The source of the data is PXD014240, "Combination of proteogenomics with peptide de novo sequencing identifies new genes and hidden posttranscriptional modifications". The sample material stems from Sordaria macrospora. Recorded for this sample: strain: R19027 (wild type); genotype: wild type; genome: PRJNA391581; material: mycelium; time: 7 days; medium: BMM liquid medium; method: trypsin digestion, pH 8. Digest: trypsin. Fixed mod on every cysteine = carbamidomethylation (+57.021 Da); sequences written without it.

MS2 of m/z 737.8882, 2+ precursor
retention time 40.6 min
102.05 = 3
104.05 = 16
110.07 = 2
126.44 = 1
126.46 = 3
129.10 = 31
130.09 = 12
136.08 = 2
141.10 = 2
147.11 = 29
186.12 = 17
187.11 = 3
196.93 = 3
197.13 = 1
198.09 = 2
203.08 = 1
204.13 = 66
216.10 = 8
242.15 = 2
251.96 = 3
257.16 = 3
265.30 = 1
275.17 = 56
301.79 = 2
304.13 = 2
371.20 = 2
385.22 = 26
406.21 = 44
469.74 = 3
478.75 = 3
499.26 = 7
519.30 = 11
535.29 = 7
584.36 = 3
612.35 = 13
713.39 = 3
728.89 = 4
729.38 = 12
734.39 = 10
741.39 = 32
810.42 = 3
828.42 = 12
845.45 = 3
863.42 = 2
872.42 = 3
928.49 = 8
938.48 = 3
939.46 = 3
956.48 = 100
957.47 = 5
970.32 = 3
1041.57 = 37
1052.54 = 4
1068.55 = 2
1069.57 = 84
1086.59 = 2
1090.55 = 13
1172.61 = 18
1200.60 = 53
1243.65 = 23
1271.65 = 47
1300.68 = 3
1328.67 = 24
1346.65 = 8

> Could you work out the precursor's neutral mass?
The m/z less the proton mass (1.00728), all multiplied by 2, is 1473.762 Da.

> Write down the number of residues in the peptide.
13 residues long.

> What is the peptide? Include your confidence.
* RLDNLESQIMAGK - 0.99

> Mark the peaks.
ion	m/z
b8	956.48
b9	1069.57
y2	204.13
y3	275.17
b10	1200.60
b11	1271.65
y4	406.21
a9	1041.57
b6	741.39
y1-H2O	129.10
y1	147.11
b3	385.22
b12	1328.67
a11	1243.65
a10	1172.61
y2-H2O	186.12
immonium M	104.05
b5	612.35
y10	1090.55
parent-NH3 2+	729.38
y1-NH3	130.09
b7	828.42
y5	519.30
y7	734.39
internal SQ	216.10
b4	499.26
b9 2+	535.29
parent-H2O 2+	728.89
b9-NH3	1052.54
b7-H2O	810.42
immonium E	102.05
b8 2+	478.75
a5	584.36
y2-NH3	187.11
b8-NH3	939.46
b8-H2O	938.48
y3-H2O	257.16
b8-H2O 2+	469.74
a6	713.39
b6 2+	371.20
y8	863.42
internal QI	242.15
internal SQ-H2O	198.09
internal MA	203.08

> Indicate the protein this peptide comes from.
Heat shock factor binding protein 1 (SMACR_02590, A0A8S8ZS01), residues 58 to 70.